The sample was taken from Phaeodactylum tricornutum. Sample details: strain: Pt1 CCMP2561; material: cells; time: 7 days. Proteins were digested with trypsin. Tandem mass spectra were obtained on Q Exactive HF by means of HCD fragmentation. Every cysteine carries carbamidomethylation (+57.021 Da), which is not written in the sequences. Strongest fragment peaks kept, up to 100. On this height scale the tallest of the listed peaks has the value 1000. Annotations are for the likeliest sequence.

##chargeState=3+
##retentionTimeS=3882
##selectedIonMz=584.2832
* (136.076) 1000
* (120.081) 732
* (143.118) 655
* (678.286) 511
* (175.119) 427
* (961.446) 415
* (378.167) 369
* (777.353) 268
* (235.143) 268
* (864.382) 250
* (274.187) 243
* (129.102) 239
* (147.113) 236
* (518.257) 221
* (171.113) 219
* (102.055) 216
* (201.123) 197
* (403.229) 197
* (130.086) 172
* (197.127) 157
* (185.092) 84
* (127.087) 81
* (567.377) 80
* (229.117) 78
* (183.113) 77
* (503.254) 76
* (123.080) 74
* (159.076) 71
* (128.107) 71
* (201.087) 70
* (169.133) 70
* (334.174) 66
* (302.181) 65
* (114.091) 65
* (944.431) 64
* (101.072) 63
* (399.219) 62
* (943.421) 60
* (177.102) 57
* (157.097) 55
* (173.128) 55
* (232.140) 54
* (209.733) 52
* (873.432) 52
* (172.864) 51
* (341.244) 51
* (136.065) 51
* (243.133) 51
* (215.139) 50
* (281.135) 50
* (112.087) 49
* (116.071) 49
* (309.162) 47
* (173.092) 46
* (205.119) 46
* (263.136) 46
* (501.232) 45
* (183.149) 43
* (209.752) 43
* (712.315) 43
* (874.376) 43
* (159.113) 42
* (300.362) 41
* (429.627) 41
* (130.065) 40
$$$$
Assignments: Imm-E at 102.055, Imm-R-NH3 at 112.087, Imm-Y at 136.076, a2 at 143.118, int. PS-CO at 157.097, b2 at 171.113, y1 at 175.119, int. PS at 185.092, int. DL-CO at 201.123, int. LE-CO at 215.139, int. DL at 229.117, int. VY-CO at 235.143, int. LE at 243.133, int. VY at 263.136, y2 at 274.187, b3 at 334.174, int. YVD at 378.167, y3 at 403.229, y4-NH3 at 501.232, y4 at 518.257, y5 at 678.286, y6 at 777.353, y7 at 864.382, y8-H2O at 943.421, y8-H2O M+1 at 944.431, y8 at 961.446
Match: AVYVDLEPSVCDEVR - near certain
PTMs: only the fixed ones; Formula: C75H119N19O27S; Mass error: +2.0 ppm; Intensity explained: 64%; Cleavages seen: 10 of 14; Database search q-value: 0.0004; From protein: Tubulin alpha chain (Q5G916); Taxon: Phaeodactylum tricornutum